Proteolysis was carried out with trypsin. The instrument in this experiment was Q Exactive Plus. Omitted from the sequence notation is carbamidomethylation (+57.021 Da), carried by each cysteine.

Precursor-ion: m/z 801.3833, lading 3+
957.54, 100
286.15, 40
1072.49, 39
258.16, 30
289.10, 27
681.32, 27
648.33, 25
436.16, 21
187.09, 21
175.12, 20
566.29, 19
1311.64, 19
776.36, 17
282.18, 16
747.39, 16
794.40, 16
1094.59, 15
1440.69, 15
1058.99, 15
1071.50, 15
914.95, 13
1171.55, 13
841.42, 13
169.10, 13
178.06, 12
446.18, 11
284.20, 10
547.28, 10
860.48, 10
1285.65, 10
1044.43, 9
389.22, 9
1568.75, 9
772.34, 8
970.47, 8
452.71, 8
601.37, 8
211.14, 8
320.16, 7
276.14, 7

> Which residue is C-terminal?
Arginine, symbol R.

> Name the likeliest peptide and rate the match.
VWCQFLQEGCHPLVTSAVDR
How sure: almost certain

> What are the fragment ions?
y1 = 175.12; internal-PL = 211.14; a2 = 258.16; internal-QF = 276.14; b2 = 286.15; internal-CQ = 289.10; y3 = 389.22; internal-CQF = 436.16; b3 = 446.18; y5 = 547.28; y6 = 648.33; y7 = 747.39; y14-NH3(2+) = 776.36; y15(2+) = 841.42; y8 = 860.48; y16(2+) = 914.95; y9 = 957.54; y17-NH3(2+) = 970.47; y18(2+) = 1058.99; y10 = 1094.59; y12 = 1311.64; y13 = 1440.69; y14 = 1568.75

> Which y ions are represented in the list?
y1, y3, y5, y6, y7, y8, y9, y10, y12, y13, y14, y15, y16 and y18.

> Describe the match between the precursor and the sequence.
Expected m/z 801.3842; deviation -1.1 ppm.

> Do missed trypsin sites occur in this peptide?
None present.